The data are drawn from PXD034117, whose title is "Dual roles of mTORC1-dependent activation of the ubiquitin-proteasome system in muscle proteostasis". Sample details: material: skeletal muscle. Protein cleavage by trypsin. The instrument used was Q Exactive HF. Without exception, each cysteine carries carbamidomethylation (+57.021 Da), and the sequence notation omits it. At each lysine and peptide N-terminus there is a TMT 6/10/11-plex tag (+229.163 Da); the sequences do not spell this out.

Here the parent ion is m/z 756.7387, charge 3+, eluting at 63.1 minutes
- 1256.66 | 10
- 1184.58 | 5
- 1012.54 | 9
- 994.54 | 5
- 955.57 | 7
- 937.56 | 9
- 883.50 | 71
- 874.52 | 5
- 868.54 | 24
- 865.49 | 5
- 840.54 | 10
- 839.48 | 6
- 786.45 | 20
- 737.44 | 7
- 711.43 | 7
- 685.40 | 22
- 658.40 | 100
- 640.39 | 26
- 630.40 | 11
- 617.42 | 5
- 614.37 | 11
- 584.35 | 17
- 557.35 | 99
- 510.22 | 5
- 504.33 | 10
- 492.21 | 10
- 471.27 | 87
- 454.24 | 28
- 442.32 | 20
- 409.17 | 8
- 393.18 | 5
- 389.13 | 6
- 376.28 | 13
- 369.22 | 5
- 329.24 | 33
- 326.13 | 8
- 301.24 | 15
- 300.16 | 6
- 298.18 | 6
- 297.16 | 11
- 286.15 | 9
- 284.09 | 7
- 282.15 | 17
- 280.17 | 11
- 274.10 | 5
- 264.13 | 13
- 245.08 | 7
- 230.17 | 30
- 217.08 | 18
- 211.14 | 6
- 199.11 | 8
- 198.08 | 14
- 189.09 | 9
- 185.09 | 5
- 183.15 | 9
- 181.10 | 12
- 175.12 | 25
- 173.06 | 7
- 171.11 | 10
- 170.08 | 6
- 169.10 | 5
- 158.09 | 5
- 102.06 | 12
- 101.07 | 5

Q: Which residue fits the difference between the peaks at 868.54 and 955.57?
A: The observed gap, 87.03, agrees with the residue mass of serine (S), 87.03.

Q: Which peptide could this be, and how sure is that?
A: VLDTPLSEGDEPTTLPAQR - confident

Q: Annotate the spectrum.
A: [(658.40, "b4"), (557.35, "b3"), (471.27, "y4"), (883.50, "y8"), (329.24, "b1"), (230.17, "whole tag"), (454.24, "y4-NH3"), (640.39, "b4-H2O"), (175.12, "y1"), (868.54, "b6"), (685.40, "y6"), (786.45, "y7"), (442.32, "b2"), (217.08, "internal DT"), (584.35, "y5"), (282.15, "internal PTT-H2O"), (301.24, "a1"), (102.06, "immonium E"), (181.10, "internal TP-H2O"), (630.40, "a4"), (297.16, "internal PAQ"), (280.17, "internal PLS-H2O"), (840.54, "a6"), (1256.66, "b10"), (171.11, "internal TP-CO"), (189.09, "internal DT-CO"), (937.56, "b7-H2O"), (286.15, "y2-NH3"), (1012.54, "y9"), (183.15, "internal PL-CO"), (199.11, "internal TP"), (173.06, "internal GD"), (737.44, "b5-H2O"), (955.57, "b7"), (245.08, "internal DE"), (298.18, "internal PLS"), (211.14, "internal PL"), (300.16, "internal PTT"), (389.13, "internal SEGD"), (994.54, "y9-H2O"), (169.10, "internal PA"), (158.09, "y1-NH3"), (274.10, "internal SEG"), (865.49, "y8-H2O"), (1184.58, "y11"), (101.07, "immonium Q")]

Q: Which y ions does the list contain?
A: y1, y4, y5, y6, y7, y8, y9 and y11.